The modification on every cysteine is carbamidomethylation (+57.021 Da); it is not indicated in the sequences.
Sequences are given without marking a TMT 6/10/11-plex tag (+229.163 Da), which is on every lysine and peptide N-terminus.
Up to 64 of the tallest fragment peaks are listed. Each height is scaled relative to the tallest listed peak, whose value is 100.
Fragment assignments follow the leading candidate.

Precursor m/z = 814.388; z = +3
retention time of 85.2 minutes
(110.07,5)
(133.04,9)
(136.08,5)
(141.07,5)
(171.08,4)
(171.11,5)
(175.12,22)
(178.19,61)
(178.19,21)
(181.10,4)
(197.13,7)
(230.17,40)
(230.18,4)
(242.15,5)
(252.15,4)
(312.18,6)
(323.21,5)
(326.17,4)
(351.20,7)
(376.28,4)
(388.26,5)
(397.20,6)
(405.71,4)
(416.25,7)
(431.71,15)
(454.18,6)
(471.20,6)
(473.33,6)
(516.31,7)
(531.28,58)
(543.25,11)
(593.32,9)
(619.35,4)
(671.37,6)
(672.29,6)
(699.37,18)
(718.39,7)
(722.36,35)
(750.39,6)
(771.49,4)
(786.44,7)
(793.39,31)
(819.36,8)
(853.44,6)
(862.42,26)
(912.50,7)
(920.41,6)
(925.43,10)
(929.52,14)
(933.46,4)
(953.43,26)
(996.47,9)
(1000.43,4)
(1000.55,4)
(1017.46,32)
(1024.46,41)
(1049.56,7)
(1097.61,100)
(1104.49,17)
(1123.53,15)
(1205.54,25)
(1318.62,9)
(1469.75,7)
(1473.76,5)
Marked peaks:
mz,ion
175.12,y1 +R
312.18,y2 +H
543.25,y4 +AC
672.29,y5 +E
819.36,y6 +F
920.41,y7 +T
1017.46,y8 +P
1104.49,y9 +S
1205.54,y10 +T
1318.62,y11 +L
593.32,b3 +FSE
722.36,b4 +E
793.39,b5 +A
953.43,b6 +C
1024.46,b7 +A
1123.53,b8 +V
1000.43,y8-NH3
925.43,a6
996.47,a7
110.07,imm(H)
133.04,imm(C(cam))
230.17,intact tag
Possible identities: {"FSEEACAVLTSPTFEACHR": "99%"}
Modified residues: only the fixed ones | Calculated mass: 2440.1354 Da | Backbone bonds with an ion: 15 of 18 | Taxon: Homo sapiens | Observed mass: 2440.142 Da | Order not fixed by the main ion series: F1-E3, A16-C17

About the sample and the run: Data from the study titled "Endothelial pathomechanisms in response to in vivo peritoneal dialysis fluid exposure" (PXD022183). This one is from Homo sapiens. Digested with trypsin. Spectra from Q Exactive, fragmentation method HCD.